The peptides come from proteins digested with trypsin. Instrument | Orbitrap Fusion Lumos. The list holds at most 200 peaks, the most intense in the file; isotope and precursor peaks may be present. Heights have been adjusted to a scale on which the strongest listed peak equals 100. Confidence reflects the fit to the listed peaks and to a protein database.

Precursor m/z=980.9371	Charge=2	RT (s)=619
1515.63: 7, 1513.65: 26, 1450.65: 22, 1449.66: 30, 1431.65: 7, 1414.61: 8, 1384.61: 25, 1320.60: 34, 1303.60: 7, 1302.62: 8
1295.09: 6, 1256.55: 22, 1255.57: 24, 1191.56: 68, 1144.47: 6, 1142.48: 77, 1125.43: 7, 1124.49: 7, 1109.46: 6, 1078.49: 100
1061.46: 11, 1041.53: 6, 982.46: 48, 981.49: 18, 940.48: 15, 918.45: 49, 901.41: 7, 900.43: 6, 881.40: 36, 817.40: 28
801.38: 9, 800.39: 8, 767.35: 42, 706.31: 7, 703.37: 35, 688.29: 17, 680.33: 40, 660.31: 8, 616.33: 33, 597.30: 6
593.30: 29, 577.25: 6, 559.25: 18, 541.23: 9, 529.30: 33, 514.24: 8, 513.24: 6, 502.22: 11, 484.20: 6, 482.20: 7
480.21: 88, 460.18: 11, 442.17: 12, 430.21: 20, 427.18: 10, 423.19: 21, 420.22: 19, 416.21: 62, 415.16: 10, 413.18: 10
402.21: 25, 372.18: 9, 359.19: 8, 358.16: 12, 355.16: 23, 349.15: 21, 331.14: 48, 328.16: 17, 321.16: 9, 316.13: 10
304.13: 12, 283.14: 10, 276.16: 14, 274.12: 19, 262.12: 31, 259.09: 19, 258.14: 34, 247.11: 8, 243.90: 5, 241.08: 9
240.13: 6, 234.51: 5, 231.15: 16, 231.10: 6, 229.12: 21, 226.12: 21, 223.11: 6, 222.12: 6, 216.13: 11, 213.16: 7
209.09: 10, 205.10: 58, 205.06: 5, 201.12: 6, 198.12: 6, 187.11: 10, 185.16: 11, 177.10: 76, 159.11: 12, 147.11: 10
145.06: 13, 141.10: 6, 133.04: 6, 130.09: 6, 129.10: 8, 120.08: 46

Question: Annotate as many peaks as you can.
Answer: y10-CH4SO at 1078.49 | y4 at 480.21 | y10 at 1142.48 | a2 at 177.10 | y11-CH4SO at 1191.56 | y4-CH4SO at 416.21 | b2 at 205.10 | y9-CH4SO at 918.45 | b4-H2O at 331.14 | immonium F at 120.08 | y7 at 767.35 | y6 at 680.33 | y8 at 881.40 | y2-H2O at 258.14 | y5-CH4SO at 529.30 | y6-CH4SO at 616.33 | b3 at 262.12 | y5 at 593.30 | y8-CH4SO at 817.40 | y13 at 1513.65 | y12 at 1384.61 | y11 at 1255.57 | int. VE at 229.12 | b4 at 349.15 | y3 at 423.19 | b5-H2O at 430.21 | int. LC[Carbamidomethyl] at 274.12 | int. EE at 259.09 | b6-H2O at 559.25 | b7-H2O at 688.29 | y2 at 276.16 | int. GS at 145.06 | int. SV-CO at 159.11 | int. VEE at 358.16 | int. SV at 187.11 | y1 at 147.11 | int. EEL at 372.18 | b8-H2O at 801.38 | int. EE-H2O at 241.08 | a4 at 321.16 | y3-CH4SO at 359.19 | y1-H2O at 129.10 | y10-H2O at 1124.49 | b7 at 706.31 | y10-NH3 at 1125.43 | b6 at 577.25 | int. SL at 201.12 | immonium C(cam) at 133.04 | int. EE-CO at 231.10 | y1-NH3 at 130.09 | int. GM[Oxidation] at 205.06

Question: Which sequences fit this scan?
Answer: GFGSVEELC[Carbamidomethyl]TNSSLGM[Oxidation]EK
Match confidence: 99%

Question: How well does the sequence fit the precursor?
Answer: A theoretical m/z of 980.9350 puts the error at +2.2 ppm.

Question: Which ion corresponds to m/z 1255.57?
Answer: At m/z 1255.57 the ion is y11, which denotes the last 11 residues (LCTNSSLGMEK), charge 1+.